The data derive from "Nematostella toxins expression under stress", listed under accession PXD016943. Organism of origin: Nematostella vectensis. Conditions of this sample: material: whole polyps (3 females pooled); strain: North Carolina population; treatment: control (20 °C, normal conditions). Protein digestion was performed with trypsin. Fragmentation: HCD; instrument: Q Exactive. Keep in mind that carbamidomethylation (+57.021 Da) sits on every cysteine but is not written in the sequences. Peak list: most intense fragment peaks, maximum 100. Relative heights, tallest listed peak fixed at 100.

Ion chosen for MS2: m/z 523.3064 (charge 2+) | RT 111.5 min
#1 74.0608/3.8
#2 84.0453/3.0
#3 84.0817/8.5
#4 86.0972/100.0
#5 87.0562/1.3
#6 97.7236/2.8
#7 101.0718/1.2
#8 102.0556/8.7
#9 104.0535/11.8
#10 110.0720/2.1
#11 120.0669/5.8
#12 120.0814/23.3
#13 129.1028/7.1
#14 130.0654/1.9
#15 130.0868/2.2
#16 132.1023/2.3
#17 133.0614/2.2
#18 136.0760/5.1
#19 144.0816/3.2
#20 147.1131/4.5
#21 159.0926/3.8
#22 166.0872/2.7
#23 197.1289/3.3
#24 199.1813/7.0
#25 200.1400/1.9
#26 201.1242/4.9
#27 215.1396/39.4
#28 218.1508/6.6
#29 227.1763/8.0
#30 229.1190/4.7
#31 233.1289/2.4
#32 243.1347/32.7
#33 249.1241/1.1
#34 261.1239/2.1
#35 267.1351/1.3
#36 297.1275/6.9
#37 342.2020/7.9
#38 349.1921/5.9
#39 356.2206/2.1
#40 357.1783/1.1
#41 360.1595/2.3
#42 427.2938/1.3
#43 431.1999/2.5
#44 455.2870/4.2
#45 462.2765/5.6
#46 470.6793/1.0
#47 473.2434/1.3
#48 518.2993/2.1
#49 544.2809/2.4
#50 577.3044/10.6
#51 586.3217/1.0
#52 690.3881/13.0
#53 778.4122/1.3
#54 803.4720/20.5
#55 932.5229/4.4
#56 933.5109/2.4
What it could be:
1) LEIIDLMAK [firm]
PTMs: none
Elemental formula: C47H84N10O14S
Monoisotopic mass: 1044.5889 Da
Precursor mass error: +8.9 ppm
Explained intensity: 78%
Bonds covered: 8 of 8
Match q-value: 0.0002
Protein: Arginine kinase 1 (NEMVEDRAFT_v1g79604, A7RER2)
Location: 170-178
Order not fixed by the main ion series: none
Matched peaks: imm(E-H2O) 84.05 | imm(K-NH3) 84.08 | imm(L/I) 86.10 | imm(E) 102.06 | imm(M) 104.05 | y1-H2O 129.10 | y1-NH3 130.09 | y1 147.11 | internal-II-CO 199.18 | y2-H2O 200.14 | y2-NH3 201.12 | a2 215.14 | y2 218.15 | internal-II 227.18 | internal-ID 229.12 | b2 243.13 | internal-IID 342.20 | y3 349.19 | b3 356.22 | internal-DLM 360.16 | internal-DLMA 431.20 | internal-IIDL 455.29 | y4 462.28 | internal-IDLM 473.24 | y5 577.30 | y6 690.39 | y7 803.47 | y8 932.52